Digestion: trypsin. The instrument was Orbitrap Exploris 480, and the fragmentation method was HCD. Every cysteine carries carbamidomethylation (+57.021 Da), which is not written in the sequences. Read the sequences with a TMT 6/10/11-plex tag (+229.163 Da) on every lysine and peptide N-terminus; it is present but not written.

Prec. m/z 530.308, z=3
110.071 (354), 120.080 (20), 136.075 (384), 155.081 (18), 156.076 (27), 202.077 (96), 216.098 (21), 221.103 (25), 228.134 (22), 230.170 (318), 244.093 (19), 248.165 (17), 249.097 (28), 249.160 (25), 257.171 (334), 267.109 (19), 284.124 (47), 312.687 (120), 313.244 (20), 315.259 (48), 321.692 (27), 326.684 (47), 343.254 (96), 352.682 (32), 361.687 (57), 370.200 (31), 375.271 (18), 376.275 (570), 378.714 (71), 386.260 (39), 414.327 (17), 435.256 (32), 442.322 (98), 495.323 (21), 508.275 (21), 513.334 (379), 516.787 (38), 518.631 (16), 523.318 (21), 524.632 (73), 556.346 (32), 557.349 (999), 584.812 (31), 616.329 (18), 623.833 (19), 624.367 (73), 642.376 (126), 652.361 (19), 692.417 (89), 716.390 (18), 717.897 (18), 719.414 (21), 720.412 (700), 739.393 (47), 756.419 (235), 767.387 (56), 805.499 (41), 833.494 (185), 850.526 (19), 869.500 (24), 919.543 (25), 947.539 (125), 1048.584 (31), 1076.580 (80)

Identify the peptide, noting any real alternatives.
LVDYINEHK
Chance of being right: 99%

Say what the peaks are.
376.275 y1, 513.334 y2, 257.171 y2²⁺, 642.376 y3, 321.692 y3²⁺, 756.419 y4, 378.714 y4²⁺, 869.500 y5, 435.256 y5²⁺, 516.787 y6²⁺, 623.833 y8²⁺, 343.254 b1, 442.322 b2, 557.349 b3, 720.412 b4, 833.494 b5, 947.539 b6, 1076.580 b7, 495.323 y2-H2O, 624.367 y3-H2O, 312.687 y3-H2O²⁺, 739.393 y4-NH3, 370.200 y4-NH3²⁺, 508.275 y6-NH3²⁺, 315.259 a1, 414.327 a2, 692.417 a4, 805.499 a5, 919.543 a6, 1048.584 a7, 524.632 prec-NH3³⁺, 216.098 NE-CO internal, 228.134 IN internal, 244.093 NE internal, 249.097 EH-H2O internal, 267.109 EH internal, 110.071 imm(H), 136.075 imm(Y), 230.170 cleaved tag

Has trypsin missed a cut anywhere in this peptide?
The peptide contains none.